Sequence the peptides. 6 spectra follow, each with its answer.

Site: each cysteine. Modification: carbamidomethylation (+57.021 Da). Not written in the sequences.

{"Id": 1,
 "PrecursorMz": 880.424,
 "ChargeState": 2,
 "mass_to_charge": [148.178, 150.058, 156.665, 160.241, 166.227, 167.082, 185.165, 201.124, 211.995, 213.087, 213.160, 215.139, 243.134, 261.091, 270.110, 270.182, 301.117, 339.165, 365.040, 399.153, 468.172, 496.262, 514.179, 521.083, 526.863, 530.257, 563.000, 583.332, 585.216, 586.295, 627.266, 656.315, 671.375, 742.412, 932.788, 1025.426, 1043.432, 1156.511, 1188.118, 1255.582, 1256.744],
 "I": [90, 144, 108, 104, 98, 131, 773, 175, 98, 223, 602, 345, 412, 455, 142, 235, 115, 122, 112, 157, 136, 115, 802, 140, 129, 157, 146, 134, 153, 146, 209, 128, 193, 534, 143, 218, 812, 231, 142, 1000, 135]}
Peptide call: VLGASKDAPGDEDILEM - very likely
Identified fragments: 150.06 is y1+; 185.17 is a2+; 213.16 is b2+; 261.09 is y2-H2O+; 270.11 is PGD internal; 270.18 is b3+; 399.15 is PGDE internal; 514.18 is PGDED internal; 627.27 is PGDEDI internal; 671.38 is b7+; 742.41 is b8+; 1255.58 is b13+

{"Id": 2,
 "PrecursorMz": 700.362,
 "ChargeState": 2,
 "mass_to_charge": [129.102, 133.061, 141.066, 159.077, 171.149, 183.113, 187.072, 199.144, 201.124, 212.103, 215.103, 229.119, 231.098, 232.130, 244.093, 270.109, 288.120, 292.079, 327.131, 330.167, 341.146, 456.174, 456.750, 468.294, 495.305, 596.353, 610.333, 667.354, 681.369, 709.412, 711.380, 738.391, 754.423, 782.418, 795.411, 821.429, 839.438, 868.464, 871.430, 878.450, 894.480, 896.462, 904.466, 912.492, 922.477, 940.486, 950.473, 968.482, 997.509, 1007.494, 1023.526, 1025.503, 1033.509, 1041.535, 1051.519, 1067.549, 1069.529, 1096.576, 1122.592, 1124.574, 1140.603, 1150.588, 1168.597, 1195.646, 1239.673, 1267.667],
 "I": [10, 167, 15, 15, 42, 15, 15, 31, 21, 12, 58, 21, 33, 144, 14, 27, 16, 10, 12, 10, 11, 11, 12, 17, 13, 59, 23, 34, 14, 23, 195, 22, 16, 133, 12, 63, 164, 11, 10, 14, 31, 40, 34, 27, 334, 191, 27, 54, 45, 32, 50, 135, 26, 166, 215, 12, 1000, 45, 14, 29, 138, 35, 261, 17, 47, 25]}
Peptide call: TPRIQDAGTEVVN - near certain
Identified fragments: 133.06 is y1+; 141.07 is GT-H2O internal; 159.08 is GT internal; 171.15 is VV-CO internal; 187.07 is DA internal; 199.14 is VV internal; 201.12 is EV-CO internal; 215.10 is y2-NH3+; 229.12 is EV internal; 231.10 is TE internal; 232.13 is y2+; 244.09 is QD internal; 270.11 is GTE-H2O internal; 288.12 is GTE internal; 330.17 is TEV internal; 468.29 is b4+; 495.31 is PRIQ internal; 596.35 is b5+; 610.33 is PRIQD internal; 681.37 is PRIQDA internal; 711.38 is b6+; 754.42 is a7+; 782.42 is b7+; 821.43 is b8-H2O+; 839.44 is b8+; 912.49 is a9+; 922.48 is b9-H2O+; 940.49 is b9+; 1041.54 is a10+; 1051.52 is b10-H2O+; 1069.53 is b10+; 1140.60 is a11+; 1150.59 is b11-H2O+; 1168.60 is b11+; 1239.67 is a12+; 1267.67 is b12+

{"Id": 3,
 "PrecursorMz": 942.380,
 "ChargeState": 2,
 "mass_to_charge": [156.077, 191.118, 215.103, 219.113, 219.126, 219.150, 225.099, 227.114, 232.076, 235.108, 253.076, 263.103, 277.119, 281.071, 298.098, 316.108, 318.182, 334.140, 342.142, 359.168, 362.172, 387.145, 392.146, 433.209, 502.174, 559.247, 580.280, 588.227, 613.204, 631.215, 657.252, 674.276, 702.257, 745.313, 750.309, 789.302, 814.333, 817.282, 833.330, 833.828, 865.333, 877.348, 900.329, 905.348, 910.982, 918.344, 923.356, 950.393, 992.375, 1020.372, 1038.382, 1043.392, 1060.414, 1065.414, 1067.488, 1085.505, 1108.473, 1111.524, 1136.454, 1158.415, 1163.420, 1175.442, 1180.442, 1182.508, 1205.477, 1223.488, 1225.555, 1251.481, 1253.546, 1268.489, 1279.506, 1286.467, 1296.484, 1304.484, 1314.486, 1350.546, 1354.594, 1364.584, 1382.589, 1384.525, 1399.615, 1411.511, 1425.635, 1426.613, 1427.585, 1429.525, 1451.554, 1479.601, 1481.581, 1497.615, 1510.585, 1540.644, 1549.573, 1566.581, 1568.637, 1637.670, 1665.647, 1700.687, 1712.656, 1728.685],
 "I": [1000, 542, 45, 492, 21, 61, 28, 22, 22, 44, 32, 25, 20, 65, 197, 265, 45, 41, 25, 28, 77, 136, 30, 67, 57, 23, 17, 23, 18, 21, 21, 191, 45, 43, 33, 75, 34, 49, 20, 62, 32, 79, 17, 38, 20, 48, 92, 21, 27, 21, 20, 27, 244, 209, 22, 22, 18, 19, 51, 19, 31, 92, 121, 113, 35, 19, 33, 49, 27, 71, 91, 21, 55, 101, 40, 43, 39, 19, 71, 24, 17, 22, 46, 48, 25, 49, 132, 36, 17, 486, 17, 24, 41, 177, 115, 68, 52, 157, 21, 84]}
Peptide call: AFVDFEDSRDAEDACH - near certain
Identified fragments: 156.08 is y1+; 191.12 is a2+; 215.10 is VD internal; 219.11 is b2+; 232.08 is AC internal; 235.11 is DF-CO internal; 263.10 is DF internal; 277.12 is FE internal; 298.10 is y2-H2O+; 316.11 is y2+; 318.18 is b3+; 359.17 is DSR internal; 362.17 is FVD internal; 387.15 is y3+; 392.15 is DFE internal; 433.21 is b4+; 502.17 is y4+; 580.28 is b5+; 588.23 is y10++; 613.20 is y5-H2O+; 631.22 is y5+; 702.26 is y6+; 817.28 is y7+; 833.33 is y14++; 1043.39 is y9-NH3+; 1060.41 is y9+; 1067.49 is b9+; 1158.42 is y10-NH3+; 1175.44 is y10+; 1182.51 is b10+; 1225.56 is a11+; 1253.55 is b11+; 1286.47 is y11-H2O+; 1304.48 is y11+; 1354.59 is a12+; 1364.58 is b12-H2O+; 1382.59 is b12+; 1451.55 is y12+; 1479.60 is b13-H2O+; 1497.62 is b13+; 1566.58 is y13+; 1665.65 is y14+; 1700.69 is a15+; 1728.69 is b15+

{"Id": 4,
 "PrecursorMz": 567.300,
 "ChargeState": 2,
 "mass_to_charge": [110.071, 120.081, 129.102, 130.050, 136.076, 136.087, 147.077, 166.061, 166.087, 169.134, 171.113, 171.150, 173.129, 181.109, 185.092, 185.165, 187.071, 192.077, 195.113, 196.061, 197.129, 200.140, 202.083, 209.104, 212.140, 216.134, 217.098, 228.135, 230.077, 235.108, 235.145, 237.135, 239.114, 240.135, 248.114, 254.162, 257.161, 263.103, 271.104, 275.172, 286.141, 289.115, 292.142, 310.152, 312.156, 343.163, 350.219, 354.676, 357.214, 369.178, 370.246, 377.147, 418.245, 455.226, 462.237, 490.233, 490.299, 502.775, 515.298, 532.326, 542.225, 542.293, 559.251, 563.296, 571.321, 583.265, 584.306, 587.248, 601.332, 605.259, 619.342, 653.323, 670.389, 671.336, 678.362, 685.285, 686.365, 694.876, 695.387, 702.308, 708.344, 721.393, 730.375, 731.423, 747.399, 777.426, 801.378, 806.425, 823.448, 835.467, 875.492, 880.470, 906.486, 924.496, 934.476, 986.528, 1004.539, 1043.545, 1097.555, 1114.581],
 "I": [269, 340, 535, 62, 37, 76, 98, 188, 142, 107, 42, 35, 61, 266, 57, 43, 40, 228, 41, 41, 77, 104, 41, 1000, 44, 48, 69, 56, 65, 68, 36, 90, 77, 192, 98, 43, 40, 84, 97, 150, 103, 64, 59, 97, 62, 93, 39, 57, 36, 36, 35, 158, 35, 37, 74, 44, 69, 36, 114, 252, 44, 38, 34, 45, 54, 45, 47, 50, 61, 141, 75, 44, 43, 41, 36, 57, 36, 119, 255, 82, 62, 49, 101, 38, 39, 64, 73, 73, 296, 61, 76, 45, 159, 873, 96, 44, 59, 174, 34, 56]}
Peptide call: AHTQYPRLF at M+1 - near certain
Identified fragments: 110.07 is H immonium; 120.08 is F immonium; 136.08 is Y immonium; 166.09 is y1+; 181.11 is a2+; 209.10 is b2+; 239.11 is HT internal; 254.16 is PR internal; 292.14 is b3-H2O+; 310.15 is b3+; 418.25 is y3-NH3+; 490.23 is TQYP internal; 515.30 is y4-NH3+; 532.33 is y4+; 583.27 is b5-H2O+; 678.36 is y5-NH3+; 695.39 is y5+; 806.43 is y6-NH3+; 823.45 is y6+; 906.49 is y7-H2O+; 924.50 is y7+; 1043.55 is y8-H2O+

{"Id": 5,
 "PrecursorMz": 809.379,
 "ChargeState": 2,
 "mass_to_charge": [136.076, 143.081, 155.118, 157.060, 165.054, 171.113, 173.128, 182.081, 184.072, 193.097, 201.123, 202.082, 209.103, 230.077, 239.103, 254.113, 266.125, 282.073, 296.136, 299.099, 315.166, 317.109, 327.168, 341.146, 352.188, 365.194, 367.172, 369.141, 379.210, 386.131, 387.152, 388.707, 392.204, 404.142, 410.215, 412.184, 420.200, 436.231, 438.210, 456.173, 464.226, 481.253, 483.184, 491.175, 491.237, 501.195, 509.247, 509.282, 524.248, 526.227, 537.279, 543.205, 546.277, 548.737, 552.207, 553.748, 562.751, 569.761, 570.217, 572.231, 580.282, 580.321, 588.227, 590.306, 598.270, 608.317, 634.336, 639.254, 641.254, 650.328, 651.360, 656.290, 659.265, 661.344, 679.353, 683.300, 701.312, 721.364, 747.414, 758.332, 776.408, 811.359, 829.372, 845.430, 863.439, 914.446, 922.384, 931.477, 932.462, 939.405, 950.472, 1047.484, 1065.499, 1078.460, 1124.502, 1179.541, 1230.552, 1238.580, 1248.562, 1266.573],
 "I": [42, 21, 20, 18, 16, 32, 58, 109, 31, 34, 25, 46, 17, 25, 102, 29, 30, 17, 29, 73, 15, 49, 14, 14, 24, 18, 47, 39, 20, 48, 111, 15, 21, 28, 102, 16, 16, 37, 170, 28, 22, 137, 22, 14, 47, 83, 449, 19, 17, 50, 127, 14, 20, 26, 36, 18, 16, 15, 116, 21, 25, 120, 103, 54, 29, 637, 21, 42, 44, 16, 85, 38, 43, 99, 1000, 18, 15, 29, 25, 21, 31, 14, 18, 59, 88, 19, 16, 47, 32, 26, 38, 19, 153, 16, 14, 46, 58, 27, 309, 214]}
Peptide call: AATGHAVAPSSDNSIGY - near certain
Identified fragments: 136.08 is Y immonium; 143.08 is b2+; 171.11 is AV internal; 173.13 is SI-CO internal; 182.08 is y1+; 184.07 is NS-H2O internal; 201.12 is SI internal; 202.08 is NS internal; 209.10 is HA internal; 230.08 is DN internal; 239.10 is y2+; 266.13 is GHA internal; 296.14 is TGH internal; 299.10 is SDN-H2O internal; 315.17 is NSI internal; 317.11 is SDN internal; 352.19 is y3+; 365.19 is GHAV internal; 367.17 is ATGH internal; 379.21 is HAVA internal; 387.15 is PSSD internal; 388.71 is b9++; 404.14 is SSDN internal; 410.22 is a5+; 420.20 is b5-H2O+; 438.21 is b5+; 481.25 is a6+; 491.24 is b6-H2O+; 501.20 is PSSDN internal; 509.25 is b6+; 524.25 is b12-H2O++; 580.32 is a7+; 588.23 is PSSDNS internal; 590.31 is b7-H2O+; 608.32 is b7+; 651.36 is a8+; 661.34 is b8-H2O+; 679.35 is b8+; 776.41 is b9+; 845.43 is b10-H2O+; 863.44 is b10+; 922.38 is y9-NH3+; 932.46 is b11-H2O+; 939.41 is y9+; 950.47 is b11+; 1047.48 is b12-H2O+; 1065.50 is b12+; 1179.54 is b13+; 1238.58 is a14+; 1248.56 is b14-H2O+; 1266.57 is b14+

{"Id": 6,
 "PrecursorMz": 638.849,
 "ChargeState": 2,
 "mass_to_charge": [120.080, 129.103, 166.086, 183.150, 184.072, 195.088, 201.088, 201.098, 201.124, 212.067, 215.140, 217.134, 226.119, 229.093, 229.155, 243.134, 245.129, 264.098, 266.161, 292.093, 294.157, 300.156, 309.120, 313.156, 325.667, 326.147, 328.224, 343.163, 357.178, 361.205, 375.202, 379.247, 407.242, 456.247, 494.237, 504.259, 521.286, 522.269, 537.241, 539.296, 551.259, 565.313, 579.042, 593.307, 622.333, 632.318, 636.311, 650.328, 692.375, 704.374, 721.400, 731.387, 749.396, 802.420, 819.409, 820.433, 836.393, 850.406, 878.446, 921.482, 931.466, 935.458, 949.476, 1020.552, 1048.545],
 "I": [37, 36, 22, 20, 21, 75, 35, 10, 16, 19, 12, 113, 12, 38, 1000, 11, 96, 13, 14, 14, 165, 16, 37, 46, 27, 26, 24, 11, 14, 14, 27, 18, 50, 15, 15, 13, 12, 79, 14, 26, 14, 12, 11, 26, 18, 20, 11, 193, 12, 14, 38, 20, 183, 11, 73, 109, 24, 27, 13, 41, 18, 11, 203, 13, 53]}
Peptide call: GHVIDQVAEVPL - near certain
Identified fragments: 195.09 is b2+; 201.09 is AE internal; 229.16 is y2+; 266.16 is a3+; 294.16 is b3+; 300.16 is VAE internal; 325.67 is b6++; 328.22 is y3+; 343.16 is DQV internal; 357.18 is IDQ internal; 375.20 is b7++; 379.25 is a4+; 407.24 is b4+; 456.25 is VIDQ internal; 504.26 is b5-H2O+; 522.27 is b5+; 622.33 is a6+; 632.32 is b6-H2O+; 650.33 is b6+; 721.40 is a7+; 731.39 is b7-H2O+; 749.40 is b7+; 802.42 is b8-H2O+; 820.43 is b8+; 921.48 is a9+; 931.47 is b9-H2O+; 949.48 is b9+; 1020.55 is a10+; 1048.55 is b10+

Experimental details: Derived from Caenorhabditis elegans. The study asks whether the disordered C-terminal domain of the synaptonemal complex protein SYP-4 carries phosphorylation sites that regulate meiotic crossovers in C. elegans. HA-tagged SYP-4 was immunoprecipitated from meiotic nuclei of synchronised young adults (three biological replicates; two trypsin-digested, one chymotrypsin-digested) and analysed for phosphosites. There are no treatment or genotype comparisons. The peptides come from proteins digested with chymotrypsin.